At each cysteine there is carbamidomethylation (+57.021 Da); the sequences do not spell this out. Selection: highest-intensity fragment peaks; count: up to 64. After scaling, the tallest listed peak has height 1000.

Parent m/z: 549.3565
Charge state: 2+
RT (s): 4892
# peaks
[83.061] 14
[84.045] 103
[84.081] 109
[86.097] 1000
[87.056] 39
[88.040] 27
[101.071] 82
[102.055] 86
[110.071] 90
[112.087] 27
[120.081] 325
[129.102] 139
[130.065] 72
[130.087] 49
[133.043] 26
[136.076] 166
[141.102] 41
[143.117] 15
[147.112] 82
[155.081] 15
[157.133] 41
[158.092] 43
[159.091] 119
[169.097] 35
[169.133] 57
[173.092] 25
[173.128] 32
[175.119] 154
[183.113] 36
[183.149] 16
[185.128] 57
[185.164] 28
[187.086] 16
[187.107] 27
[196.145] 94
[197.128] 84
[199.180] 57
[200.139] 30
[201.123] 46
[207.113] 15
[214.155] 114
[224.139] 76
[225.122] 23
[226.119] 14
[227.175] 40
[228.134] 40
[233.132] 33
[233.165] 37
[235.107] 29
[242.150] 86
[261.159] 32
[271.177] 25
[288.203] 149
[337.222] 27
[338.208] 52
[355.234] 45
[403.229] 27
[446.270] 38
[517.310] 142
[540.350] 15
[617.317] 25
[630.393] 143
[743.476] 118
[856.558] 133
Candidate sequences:
1. QLLLIAGLTR (prob. 98%)
Modified residues: none
Chemical formula: C50H92N14O13
Bonds covered: 6 of 9
Protein: Cell division cycle protein 23 homolog (CDC23, Q9UJX2)
Residues whose order the peaks leave open: Q1-L2, G7-T9
Assignments: imm L/I (86.097), y1 (175.119), y6 (630.393), y5 (517.310), y8 (856.558), y7 (743.476), a2 (214.155), imm Q-NH3 (84.045), b2 (242.150), a1 (101.071), b2-H2O (224.139), int(LL-CO) (199.180), int(IA) (185.128), b3-NH3 (338.208), b3 (355.234), y1-NH3 (158.092), int(IA-CO) (157.133), int(LL) (227.175), y4 (446.270), imm R-NH3 (112.087), b3-H2O (337.222), b2-NH3 (225.122), parent-H2O++ (540.350)

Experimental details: The sample under study is from Homo sapiens. Cells lysed in urea/thiourea/CHAPS buffer, proteins stacked in acrylamide gel, in-gel trypsin digestion; label-free LC-MS on Ultimate 3000 RSLC with 2 h gradient and Q Exactive Plus, data-dependent top10; MaxQuant LFQ. Sample details: strain: RT-112; material: cultured cells; genotype: empty vector control; health: urothelial carcinoma; medium: DMEM GlutaMAX with 10% fetal calf serum. The sample was digested using trypsin. Fragmentation technique: HCD.